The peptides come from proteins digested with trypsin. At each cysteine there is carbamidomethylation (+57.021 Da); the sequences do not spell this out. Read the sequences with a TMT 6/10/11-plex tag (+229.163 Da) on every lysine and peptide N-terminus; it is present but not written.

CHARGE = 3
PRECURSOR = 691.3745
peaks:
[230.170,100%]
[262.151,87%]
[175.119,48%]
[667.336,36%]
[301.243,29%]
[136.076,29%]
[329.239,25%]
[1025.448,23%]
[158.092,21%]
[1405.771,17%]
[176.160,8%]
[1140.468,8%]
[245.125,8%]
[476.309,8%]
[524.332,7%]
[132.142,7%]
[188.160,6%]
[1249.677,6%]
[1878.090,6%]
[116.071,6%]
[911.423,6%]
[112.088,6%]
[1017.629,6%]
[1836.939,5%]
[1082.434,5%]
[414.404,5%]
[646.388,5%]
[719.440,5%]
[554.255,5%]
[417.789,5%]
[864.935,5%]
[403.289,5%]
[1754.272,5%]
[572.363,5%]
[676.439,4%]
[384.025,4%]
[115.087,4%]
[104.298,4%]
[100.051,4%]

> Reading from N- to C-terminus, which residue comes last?
That is arginine (R).

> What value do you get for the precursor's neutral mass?
That works out to 2071.102 Da: (m/z − 1.00728) × 3.

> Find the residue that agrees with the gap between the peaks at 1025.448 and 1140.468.
The distance between the peaks is 115.020, which fits the residue mass of aspartate (D), 115.027.

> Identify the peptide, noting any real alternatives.
VFKVDNEDIYESR
Match confidence: 99%

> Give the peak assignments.
230.170 = intact tag | 262.151 = y_2 | 175.119 = y_1 | 667.336 = y_5 | 301.243 = a_1 | 136.076 = immonium Y | 329.239 = b_1 | 1025.448 = y_8 | 158.092 = y_1-NH3 | 1405.771 = b_8 | 1140.468 = y_9 | 245.125 = y_2-NH3 | 476.309 = b_2 | 524.332 = b_5++ | 911.423 = y_7 | 112.088 = immonium R-NH3 | 554.255 = y_4 | 572.363 = int(KVD)

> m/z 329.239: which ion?
That's b_1 at m/z 329.239, in other words the first residue (V), charge 1+.

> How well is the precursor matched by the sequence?
+1.2 ppm, based on a calculated m/z of 691.3737.

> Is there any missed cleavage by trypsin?
missed=1; after K3.